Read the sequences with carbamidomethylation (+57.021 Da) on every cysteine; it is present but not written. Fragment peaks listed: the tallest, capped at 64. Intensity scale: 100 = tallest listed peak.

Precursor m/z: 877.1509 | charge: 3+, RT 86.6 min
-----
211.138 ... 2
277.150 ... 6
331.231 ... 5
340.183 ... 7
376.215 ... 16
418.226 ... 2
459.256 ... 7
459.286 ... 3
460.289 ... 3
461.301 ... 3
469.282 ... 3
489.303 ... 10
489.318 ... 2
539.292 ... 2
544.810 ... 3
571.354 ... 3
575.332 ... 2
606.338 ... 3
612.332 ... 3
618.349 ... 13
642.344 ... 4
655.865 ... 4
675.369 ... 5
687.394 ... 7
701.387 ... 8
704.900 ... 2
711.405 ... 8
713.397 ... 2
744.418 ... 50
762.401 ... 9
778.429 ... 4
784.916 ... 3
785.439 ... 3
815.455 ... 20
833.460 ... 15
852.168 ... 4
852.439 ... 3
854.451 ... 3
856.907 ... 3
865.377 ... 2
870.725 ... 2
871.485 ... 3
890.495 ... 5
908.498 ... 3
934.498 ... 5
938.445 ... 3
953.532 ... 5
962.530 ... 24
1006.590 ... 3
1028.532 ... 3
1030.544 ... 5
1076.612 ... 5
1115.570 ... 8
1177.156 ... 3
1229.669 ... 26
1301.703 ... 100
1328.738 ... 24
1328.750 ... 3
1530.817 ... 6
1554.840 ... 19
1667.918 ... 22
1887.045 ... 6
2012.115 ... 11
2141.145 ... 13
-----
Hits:
- LYVLEGSKPIEVPELFAGDIGAIAK (99%)
Formula: C123H197N27O36 | Monoisotopic mass: 2628.4415 Da | Precursor mass error: -4.0 ppm | Intensity explained: 68% | Bond coverage: 16 of 24 | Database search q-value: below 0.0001
Annotation: b2 = 277.15 | y3 = 331.23 | int. PIE = 340.18 | y5 = 459.29 | b4 = 489.30 | b11-18^2 = 606.34 | b5 = 618.35 | y13-18^2 = 642.34 | b12-18^2 = 655.87 | b6 = 675.37 | y7 = 687.39 | b13-17^2 = 704.90 | b13^2 = 713.40 | y8 = 744.42 | b7 = 762.40 | y9 = 815.46 | prec-17^3 = 871.49 | b8 = 890.50 | b17-18^2 = 934.50 | y10 = 962.53 | y23^2 = 1177.16 | b11 = 1229.67 | y13 = 1301.70 | b12 = 1328.75 | b14 = 1554.84 | b15 = 1667.92 | y20 = 2012.12 | y21 = 2141.15

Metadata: Proteolysis was carried out with trypsin.